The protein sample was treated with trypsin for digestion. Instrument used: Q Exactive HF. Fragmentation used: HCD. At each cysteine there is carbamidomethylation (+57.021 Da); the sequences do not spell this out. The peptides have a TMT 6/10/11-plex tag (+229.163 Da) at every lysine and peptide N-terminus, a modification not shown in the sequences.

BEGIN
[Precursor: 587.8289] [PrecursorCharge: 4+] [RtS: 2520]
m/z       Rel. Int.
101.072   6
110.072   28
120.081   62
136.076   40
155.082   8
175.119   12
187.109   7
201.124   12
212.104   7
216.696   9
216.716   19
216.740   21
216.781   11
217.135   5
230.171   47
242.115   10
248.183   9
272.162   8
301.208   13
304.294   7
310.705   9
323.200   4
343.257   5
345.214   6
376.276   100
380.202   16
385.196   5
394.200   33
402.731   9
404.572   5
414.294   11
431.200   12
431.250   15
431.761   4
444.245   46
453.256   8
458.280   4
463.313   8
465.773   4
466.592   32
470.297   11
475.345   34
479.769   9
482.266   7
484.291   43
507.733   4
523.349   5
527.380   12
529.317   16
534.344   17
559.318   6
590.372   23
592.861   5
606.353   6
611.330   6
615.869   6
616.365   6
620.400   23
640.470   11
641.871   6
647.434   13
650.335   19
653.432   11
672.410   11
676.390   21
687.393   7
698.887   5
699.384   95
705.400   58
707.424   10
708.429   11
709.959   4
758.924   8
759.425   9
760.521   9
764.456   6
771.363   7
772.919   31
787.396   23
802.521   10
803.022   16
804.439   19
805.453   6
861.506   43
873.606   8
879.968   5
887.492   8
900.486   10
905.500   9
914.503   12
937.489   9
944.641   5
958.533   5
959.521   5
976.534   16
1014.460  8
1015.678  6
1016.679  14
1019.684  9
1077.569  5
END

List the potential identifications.
* HDQKPFADFVDDVK (near certain, 99%)

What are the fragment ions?
101.072,immonium Q
110.072,immonium H
120.081,immonium F
230.171,tag ion
323.200,b4+++
376.276,y1+
404.572,b6+++
466.592,b8+++
475.345,y2+
484.291,b4++
590.372,y3+
606.353,b6++
641.871,b7++
687.393,y4-H2O+
699.384,b8++
705.400,y4+
772.919,b9++
879.968,b11++
937.489,b12++